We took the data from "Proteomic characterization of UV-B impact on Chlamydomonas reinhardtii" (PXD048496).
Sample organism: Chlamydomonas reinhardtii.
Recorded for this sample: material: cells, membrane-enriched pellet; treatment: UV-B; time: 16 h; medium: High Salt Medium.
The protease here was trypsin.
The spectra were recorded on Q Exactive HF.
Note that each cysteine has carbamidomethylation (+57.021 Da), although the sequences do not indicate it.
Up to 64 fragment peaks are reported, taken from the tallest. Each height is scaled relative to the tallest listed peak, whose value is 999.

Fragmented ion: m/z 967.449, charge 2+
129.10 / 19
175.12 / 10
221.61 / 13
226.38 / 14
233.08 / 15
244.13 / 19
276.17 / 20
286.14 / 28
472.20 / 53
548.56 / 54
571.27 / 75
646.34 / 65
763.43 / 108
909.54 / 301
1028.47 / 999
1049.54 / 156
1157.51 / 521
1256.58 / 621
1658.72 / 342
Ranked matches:
* KFSWEVEPSYCFQAR | 90%
Mods: only the fixed ones | Explained intensity: 73% | Observed mass: 1932.883 Da
Ion assignments:
129.10 / 19 n/a
175.12 / 10 y1+
221.61 / 13 n/a
226.38 / 14 n/a
233.08 / 15 n/a
244.13 / 19 n/a
276.17 / 20 b2+
286.14 / 28 n/a
472.20 / 53 n/a
548.56 / 54 n/a
571.27 / 75 n/a
646.34 / 65 n/a
763.43 / 108 n/a
909.54 / 301 n/a
1028.47 / 999 y8+
1049.54 / 156 n/a
1157.51 / 521 y9+
1256.58 / 621 y10+
1658.72 / 342 y13+